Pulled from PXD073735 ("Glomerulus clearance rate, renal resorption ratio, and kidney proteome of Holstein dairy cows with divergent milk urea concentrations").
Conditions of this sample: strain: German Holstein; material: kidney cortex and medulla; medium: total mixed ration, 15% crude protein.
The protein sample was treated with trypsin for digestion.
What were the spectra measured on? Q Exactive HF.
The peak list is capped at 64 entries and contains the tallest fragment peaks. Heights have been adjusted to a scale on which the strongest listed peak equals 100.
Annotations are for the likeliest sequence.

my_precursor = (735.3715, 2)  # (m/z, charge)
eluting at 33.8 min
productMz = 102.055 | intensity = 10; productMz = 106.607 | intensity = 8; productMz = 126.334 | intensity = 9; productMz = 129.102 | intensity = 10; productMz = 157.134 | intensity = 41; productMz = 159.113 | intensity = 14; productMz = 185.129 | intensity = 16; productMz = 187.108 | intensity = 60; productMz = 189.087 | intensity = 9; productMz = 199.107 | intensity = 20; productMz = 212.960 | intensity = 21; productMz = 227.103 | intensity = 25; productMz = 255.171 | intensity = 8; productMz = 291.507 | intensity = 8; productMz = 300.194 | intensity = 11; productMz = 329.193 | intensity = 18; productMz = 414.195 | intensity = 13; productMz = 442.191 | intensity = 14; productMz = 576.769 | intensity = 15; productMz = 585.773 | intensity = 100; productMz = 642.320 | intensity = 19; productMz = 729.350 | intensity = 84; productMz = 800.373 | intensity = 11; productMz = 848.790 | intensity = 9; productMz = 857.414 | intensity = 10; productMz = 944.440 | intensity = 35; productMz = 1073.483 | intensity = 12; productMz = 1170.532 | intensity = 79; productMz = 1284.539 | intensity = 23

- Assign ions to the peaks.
  585.773 is y12++, 729.350 is y7+, 1170.532 is y12+, 187.108 is b2+, 944.440 is y10+, 227.103 is internal PE, 199.107 is internal PE-CO, 642.320 is y13++, 329.193 is y3+, 576.769 is y12-H2O++, 442.191 is internal PESGA, 159.113 is a2+, 1073.483 is y11+, 300.194 is b3+, 102.055 is Imm-E, 857.414 is y9+

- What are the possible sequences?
  SVLPESGAPSSEPGR - high

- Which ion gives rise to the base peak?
  The ion observed at m/z 585.773 is y12++. It represents the last 12 residues (PESGAPSSEPGR), charge 2+.

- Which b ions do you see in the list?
  b2 and b3.

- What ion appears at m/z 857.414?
  m/z 857.414: y9+, the last 9 residues (GAPSSEPGR), charge 1+.

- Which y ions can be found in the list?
  y3, y7, y9, y10, y11, y12 and y13.